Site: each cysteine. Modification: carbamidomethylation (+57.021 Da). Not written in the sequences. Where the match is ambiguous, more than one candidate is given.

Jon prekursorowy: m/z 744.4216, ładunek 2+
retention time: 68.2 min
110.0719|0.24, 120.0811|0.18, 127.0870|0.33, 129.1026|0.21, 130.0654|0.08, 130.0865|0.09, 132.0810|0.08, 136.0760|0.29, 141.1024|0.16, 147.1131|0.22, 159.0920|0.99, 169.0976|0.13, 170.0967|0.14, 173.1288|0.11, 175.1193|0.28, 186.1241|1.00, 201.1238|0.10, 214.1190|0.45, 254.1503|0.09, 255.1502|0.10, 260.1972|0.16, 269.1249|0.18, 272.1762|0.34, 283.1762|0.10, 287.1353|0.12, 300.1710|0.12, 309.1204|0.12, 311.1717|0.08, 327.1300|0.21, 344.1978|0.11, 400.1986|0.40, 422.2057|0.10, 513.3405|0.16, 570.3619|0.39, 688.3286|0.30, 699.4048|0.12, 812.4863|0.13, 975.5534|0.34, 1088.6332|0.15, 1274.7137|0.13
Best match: NVWIYLEGPGVIK
Confidence: 0.99
Chemical formula: C72H110N16O18
Error: +6.9 ppm
Matched intensity: 65%
Bonds covered: 9 of 12
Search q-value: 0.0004
From protein: Coagulation factor XIII A chain (F13A1, F6UZI2)
Stretches of unproven order: N1-V2, P9-V11
Ions assigned: 186.1241 (a2), 159.0920 (Imm-W), 214.1190 (b2), 400.1986 (b3), 570.3619 (y6), 975.5534 (y9), 272.1762 (internal-WI-CO), 136.0760 (Imm-Y), 147.1131 (y1), 129.1026 (y1-H2O), 513.3405 (y5), 260.1972 (y2), 1088.6332 (y10), 1274.7137 (y11), 812.4863 (y8), 300.1710 (internal-WI), 699.4048 (y7), 254.1503 (internal-PGV), 130.0865 (y1-NH3), 311.1717 (internal-GPGV)

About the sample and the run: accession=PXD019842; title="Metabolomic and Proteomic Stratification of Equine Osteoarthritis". Sample organism: Equus caballus. Cleaved with trypsin. MS used: Q Exactive.